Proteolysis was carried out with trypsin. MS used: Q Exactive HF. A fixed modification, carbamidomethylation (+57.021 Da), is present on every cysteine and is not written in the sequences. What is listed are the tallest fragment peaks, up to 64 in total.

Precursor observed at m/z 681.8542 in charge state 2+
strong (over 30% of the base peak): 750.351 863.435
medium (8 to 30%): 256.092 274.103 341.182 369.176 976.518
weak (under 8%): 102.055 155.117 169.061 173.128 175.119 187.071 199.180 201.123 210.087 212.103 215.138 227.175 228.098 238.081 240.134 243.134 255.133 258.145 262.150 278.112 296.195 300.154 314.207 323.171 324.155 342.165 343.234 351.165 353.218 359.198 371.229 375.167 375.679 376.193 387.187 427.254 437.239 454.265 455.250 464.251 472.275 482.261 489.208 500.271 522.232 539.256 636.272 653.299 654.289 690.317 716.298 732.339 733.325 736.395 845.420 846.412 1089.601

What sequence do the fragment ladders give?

Converting the precursor at m/z 681.8542 (2+) to neutral mass gives 1361.694 Da.

y ions, from the C-terminus, starting at water plus a proton (19.018):
y1 175.119: +156.101 = R
y2 262.150: +87.031 = S
y3 376.193: +114.043 = N
y4 539.256: +163.063 = Y
y5 653.299: +114.043 = N
y6 750.351: +97.052 = P
y7 863.435: +113.084 = L/I
y8 976.518: +113.083 = L/I
y9 1089.601: +113.083 = L/I
Between the last y ion and the whole peptide (MH+): 273.10 = a gap, perhaps C(+57.02) + L/I, or S + W

b series, read from the N-terminus, starting from a proton (1.007):
b 187.071: +186.064 = a gap, perhaps W, or A + D, or E + G
b 274.103: +87.032 = S
b 387.187: +113.084 = L/I
b 500.271: +113.084 = L/I

Result: <186.064>SLLLPNYNSR, incomplete where a mass is shown. L stands for leucine or isoleucine, which have the same mass.

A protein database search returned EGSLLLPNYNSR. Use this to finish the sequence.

- EG: calculated 186.064, observed 186.064
Whole peptide: calculated 1361.694 Da, measured 1361.694.

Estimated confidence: 99%
Assigned peaks:
102.055  a1
169.061  b2-H2O
173.128  int. SL-CO
175.119  y1
187.071  b2
199.180  int. LL-CO
201.123  int. SL
212.103  int. PN
227.175  int. LL
240.134  int. GSL-H2O
256.092  b3-H2O
258.145  int. GSL
262.150  y2
274.103  b3
278.112  int. NY
296.195  int. SLL-H2O
314.207  int. SLL
369.176  b4-H2O
371.229  int. GSLL
375.167  int. PNY
375.679  y6^2+
376.193  y3
387.187  b4
472.275  a5
482.261  b5-H2O
489.208  int. PNYN
500.271  b5
522.232  y4-NH3
539.256  y4
636.272  y5-NH3
653.299  y5
732.339  y6-H2O
733.325  y6-NH3
750.351  y6
845.420  y7-H2O
846.412  y7-NH3
863.435  y7
976.518  y8
1089.601  y9